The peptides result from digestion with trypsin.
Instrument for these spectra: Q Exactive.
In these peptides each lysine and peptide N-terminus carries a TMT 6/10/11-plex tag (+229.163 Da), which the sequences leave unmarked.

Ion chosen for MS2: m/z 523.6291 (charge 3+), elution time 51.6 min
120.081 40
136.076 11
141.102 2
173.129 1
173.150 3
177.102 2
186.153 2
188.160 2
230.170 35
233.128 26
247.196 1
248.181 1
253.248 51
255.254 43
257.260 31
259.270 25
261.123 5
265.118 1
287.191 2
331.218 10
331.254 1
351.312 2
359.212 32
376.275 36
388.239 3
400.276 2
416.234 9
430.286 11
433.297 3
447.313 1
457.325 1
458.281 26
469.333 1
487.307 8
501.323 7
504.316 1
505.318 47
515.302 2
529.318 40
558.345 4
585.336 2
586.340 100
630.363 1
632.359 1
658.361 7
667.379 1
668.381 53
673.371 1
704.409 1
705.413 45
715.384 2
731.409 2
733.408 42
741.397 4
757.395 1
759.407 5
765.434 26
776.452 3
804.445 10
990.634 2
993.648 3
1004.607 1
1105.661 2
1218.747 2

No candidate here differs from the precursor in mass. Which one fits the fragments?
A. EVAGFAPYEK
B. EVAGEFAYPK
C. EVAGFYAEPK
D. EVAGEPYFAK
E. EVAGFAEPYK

A
Matched b and y ions per candidate: 10 for A, 6 for B, 6 for C, 7 for D and 8 for E.

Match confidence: 99%
Annotated peaks:
* 376.275 = y1
* 505.318 = y2
* 668.381 = y3
* 765.434 = y4
* 359.212 = b1
* 458.281 = b2
* 529.318 = b3
* 586.340 = b4
* 733.408 = b5
* 804.445 = b6
* 487.307 = y2-H2O
* 331.218 = a1
* 430.286 = a2
* 501.323 = a3
* 558.345 = a4
* 705.413 = a5
* 776.452 = a6
* 233.128 = internal-PY-CO
* 261.123 = internal-PY
* 120.081 = immonium F
* 136.076 = immonium Y
* 230.170 = whole tag